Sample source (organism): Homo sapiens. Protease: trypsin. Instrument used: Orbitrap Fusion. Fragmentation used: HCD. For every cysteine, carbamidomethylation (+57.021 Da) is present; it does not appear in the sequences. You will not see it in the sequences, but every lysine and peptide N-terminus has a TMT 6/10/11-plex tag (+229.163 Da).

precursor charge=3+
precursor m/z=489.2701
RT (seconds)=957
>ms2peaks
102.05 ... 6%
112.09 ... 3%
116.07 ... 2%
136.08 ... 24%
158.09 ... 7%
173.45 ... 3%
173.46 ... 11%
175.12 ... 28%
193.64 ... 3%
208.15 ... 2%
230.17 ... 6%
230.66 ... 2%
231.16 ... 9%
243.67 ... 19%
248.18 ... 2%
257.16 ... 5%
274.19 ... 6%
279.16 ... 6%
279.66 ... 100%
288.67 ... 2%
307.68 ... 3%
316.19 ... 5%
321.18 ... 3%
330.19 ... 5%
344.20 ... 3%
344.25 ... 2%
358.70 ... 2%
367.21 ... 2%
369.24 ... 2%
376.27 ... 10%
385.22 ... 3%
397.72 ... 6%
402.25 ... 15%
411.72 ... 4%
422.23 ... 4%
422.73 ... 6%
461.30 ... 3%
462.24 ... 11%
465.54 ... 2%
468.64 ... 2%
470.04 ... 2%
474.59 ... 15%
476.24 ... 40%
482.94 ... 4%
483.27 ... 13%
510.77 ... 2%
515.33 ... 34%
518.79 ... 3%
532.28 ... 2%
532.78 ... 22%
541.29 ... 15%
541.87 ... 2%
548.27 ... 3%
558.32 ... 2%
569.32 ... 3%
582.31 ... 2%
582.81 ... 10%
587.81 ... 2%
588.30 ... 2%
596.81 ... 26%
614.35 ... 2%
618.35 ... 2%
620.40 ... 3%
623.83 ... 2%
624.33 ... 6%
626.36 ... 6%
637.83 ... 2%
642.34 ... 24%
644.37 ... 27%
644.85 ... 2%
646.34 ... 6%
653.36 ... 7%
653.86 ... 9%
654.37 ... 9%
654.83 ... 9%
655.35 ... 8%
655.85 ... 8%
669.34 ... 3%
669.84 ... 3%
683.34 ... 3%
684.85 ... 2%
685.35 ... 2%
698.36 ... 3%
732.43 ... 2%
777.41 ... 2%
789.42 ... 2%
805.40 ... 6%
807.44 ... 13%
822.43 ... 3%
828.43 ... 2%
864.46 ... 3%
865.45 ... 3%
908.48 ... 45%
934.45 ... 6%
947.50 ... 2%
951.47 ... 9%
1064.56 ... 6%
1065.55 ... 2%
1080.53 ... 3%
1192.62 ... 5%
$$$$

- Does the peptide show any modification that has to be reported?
  No, none.

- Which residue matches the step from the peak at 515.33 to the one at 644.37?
  The observed gap, 129.04, agrees with the residue mass of glutamate (E), 129.04.

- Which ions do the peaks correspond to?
  immonium E = 102.05, immonium R-NH3 = 112.09, immonium Y = 136.08, y1-NH3 = 158.09, y1 = 175.12, b1++ = 193.64, tag ion = 230.17, y2-NH3 = 257.16, y2 = 274.19, b3++ = 279.66, b4-H2O++ = 321.18, b4++ = 330.19, y3-NH3 = 385.22, y3 = 402.25, b5++ = 411.72, b6++ = 476.24, prec-H2O+++ = 483.27, y4 = 515.33, b7++ = 532.78, b3-NH3 = 541.29, b3 = 558.32, b8-H2O++ = 587.81, b8-NH3++ = 588.30, b8++ = 596.81, y5-H2O = 626.36, b9-NH3++ = 637.83, b4-NH3 = 642.34, y5 = 644.37, b9++ = 646.34, y6-H2O = 789.42, b5-NH3 = 805.40, y6 = 807.44, b5 = 822.43, y7 = 908.48, b6-NH3 = 934.45, b6 = 951.47, b7 = 1064.56, y9 = 1080.53, b8 = 1192.62

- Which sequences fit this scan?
  1. RGDTYELQVR (prob. 0.99)

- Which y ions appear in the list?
  y1, y2, y3, y4, y5, y6, y7 and y9.

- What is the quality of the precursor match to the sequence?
  Calculation gives m/z 489.2702, hence an error of -0.2 ppm.